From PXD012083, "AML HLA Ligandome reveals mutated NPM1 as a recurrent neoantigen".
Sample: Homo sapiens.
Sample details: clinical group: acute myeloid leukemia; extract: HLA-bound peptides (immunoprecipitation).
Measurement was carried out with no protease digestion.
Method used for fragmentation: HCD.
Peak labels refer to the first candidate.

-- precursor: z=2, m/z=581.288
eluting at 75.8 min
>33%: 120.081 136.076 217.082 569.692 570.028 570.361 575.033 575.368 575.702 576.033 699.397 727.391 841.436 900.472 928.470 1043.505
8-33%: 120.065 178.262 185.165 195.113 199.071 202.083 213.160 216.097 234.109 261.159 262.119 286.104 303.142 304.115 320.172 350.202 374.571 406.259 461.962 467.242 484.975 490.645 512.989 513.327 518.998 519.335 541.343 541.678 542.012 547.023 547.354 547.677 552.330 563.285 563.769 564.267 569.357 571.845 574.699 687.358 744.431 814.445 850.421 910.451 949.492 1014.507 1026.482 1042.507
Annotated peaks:
120.065	y1
120.081	imm F
136.076	imm Y
216.097	y2-H2O
217.082	y2-NH3
234.109	y2
303.142	b2-NH3
304.115	y3-NH3
320.172	b2
467.242	b3
699.397	a5
727.391	b5
841.436	b6
900.472	a7
910.451	b7-H2O
928.470	b7
1042.507	b8
Potential peptides:
* YRFLFNSNT: 99%
Modified residues: none; Molecular formula: C54H76N14O15; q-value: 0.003; Taxon: Homo sapiens; Neutral mass: 1160.561 Da; Order not fixed by the main ion series: Y1-R2, L4-F5